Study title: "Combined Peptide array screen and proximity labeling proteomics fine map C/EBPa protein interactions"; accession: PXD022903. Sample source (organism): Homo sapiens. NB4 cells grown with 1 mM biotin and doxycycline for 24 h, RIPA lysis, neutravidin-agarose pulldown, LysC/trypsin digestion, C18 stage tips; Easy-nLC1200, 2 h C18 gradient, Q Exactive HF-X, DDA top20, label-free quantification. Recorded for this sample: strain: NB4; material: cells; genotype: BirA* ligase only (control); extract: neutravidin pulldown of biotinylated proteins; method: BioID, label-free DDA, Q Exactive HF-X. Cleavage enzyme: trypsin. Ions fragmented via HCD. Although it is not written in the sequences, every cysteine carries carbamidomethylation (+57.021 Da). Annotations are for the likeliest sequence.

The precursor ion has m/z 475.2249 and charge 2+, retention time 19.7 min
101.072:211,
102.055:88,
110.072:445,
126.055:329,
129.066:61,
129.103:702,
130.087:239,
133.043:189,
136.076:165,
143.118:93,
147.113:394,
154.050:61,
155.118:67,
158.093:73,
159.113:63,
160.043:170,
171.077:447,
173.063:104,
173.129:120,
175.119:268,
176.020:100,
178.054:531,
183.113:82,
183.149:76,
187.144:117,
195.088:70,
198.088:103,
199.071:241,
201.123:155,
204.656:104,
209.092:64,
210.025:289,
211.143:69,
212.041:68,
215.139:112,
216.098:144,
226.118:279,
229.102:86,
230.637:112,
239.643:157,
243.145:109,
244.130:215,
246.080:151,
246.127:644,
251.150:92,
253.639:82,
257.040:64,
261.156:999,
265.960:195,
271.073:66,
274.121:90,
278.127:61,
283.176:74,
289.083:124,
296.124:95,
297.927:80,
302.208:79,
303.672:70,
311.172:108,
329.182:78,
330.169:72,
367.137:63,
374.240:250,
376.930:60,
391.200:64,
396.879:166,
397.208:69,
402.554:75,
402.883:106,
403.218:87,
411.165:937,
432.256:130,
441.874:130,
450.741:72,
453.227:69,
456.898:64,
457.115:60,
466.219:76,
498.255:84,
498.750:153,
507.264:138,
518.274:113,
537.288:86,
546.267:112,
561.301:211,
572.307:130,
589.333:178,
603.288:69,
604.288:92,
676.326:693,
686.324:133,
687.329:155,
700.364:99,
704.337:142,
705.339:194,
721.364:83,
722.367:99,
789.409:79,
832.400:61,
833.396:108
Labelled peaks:
mz,ion
102.055,imm E
133.043,a1
158.093,y1-NH3
175.119,y1
246.127,a2
274.121,b2
432.256,y4
466.219,p-H2O++
561.301,y5
676.326,y6
789.409,y7
ID: CLDEGTVR 80%; alternatively something else 20%
Measured neutral mass: 948.435 Da